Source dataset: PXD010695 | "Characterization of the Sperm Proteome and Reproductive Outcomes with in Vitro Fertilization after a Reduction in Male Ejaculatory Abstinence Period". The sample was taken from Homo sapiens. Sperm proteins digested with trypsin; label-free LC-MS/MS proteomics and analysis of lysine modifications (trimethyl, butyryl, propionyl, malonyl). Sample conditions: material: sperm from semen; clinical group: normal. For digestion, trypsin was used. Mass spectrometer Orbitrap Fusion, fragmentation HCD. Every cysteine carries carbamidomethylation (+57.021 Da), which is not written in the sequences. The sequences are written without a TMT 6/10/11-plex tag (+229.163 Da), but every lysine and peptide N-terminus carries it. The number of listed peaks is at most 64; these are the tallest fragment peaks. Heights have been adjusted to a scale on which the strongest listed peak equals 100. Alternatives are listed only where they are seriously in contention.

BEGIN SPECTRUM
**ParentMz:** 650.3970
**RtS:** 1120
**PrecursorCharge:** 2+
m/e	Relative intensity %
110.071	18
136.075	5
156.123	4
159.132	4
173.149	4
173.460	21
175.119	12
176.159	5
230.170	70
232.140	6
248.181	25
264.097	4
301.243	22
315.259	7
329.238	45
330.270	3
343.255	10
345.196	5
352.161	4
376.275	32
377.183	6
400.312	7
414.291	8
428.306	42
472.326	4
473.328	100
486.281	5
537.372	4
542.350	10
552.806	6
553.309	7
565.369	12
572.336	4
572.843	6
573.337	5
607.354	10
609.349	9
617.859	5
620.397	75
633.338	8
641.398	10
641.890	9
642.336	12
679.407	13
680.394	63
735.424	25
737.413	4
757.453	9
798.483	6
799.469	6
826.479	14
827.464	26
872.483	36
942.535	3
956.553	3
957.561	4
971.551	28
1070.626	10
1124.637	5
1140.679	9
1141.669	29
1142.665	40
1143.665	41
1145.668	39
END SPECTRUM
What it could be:
- VVHDFPK, high, 99%
Mods: only the fixed ones | Theoretical neutral mass: 1298.7753 Da | Error: +3.2 ppm | Share of listed intensity explained: 57% | Bond coverage: 6 of 6 | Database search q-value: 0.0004 | Measured neutral mass: 1298.779 Da | Stretches of unproven order: none
Annotated peaks:
- 110.071: imm(H)
- 230.170: tag ion
- 301.243: a1
- 329.238: b1
- 352.161: internal VHD
- 376.275: y1
- 400.312: a2
- 428.306: b2
- 473.328: y2
- 486.281: y6++
- 537.372: a3
- 565.369: b3
- 620.397: y3
- 680.394: b4
- 735.424: y4
- 799.469: a5
- 827.464: b5
- 872.483: y5
- 971.551: y6